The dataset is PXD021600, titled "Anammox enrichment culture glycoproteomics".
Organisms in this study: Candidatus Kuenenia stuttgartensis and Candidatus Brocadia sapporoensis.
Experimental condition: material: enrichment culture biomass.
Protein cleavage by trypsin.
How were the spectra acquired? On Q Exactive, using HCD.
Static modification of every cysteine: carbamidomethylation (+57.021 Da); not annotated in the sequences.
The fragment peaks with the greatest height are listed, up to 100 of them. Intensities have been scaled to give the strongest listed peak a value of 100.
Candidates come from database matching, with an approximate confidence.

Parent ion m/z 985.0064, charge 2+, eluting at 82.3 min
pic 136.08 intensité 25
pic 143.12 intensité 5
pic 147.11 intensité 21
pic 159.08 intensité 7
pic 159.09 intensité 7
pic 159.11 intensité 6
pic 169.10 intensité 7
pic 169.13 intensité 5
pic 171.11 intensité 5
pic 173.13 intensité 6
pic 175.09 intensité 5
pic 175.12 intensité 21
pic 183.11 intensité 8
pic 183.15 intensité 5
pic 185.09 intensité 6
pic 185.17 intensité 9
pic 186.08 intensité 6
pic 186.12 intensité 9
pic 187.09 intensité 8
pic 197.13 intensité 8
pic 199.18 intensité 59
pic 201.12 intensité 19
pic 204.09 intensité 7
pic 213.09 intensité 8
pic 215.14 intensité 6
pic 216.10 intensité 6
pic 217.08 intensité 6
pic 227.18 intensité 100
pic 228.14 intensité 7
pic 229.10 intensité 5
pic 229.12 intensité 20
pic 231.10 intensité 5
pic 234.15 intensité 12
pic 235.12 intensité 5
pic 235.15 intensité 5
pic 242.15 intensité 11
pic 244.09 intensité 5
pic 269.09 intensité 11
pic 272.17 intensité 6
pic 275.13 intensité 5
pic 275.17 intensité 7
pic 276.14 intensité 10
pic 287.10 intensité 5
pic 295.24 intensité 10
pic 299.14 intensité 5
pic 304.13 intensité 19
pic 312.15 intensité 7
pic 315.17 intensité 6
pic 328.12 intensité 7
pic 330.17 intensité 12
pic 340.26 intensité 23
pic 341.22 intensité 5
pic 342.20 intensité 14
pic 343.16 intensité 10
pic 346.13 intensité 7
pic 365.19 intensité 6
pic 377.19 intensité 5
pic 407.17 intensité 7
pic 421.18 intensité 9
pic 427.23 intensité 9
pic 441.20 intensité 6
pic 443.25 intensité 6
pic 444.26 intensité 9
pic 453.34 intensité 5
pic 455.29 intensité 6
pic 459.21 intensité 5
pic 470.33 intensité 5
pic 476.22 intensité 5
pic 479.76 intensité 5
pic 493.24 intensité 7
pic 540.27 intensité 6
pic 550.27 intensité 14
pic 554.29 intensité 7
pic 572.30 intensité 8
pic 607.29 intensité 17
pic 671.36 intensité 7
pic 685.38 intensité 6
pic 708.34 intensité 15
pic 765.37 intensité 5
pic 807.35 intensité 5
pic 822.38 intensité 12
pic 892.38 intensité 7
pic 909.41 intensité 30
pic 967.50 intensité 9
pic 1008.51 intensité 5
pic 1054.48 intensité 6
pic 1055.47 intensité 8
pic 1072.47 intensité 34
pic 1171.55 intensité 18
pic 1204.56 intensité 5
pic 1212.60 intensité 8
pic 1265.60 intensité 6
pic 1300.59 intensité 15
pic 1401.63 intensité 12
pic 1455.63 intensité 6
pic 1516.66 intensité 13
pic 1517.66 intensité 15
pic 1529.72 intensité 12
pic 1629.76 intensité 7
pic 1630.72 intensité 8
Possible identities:
1. LLILDTEVYSNTGGQMSK 0.99
Modifications: none
Formula: C85H141N21O30S
Calculated mass: 1967.9874 Da
Precursor mass error: +5.5 ppm
Cleavages seen: 16 of 17
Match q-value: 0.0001
Protein's organism: Kuenenia stuttgartiensis
Neutral mass: 1967.998 Da
Residues the ladder does not order: none
Fragment annotation:
147.11,y1
234.15,y2
365.19,y3
493.24,y4
550.27,y5
607.29,y6
708.34,y7
822.38,y8
909.41,y9
1072.47,y10
1171.55,y11
1300.59,y12
1401.63,y13
1516.66,y14
1629.76,y15
227.18,b2
340.26,b3
453.34,b4
476.22,y4-17
892.38,y9-17
1054.48,y10-18
1055.47,y10-17
199.18,a2
159.08,internal TG
201.12,internal LD-28
213.09,internal TE-18
216.10,internal NT
217.08,internal DT
229.12,internal LD
231.10,internal TE
312.15,internal LDT-18
330.17,internal LDT
342.20,internal ILD
443.25,internal ILDT
455.29,internal LILD
459.21,internal LDTE
136.08,imm Y
1517.66,y14 iso1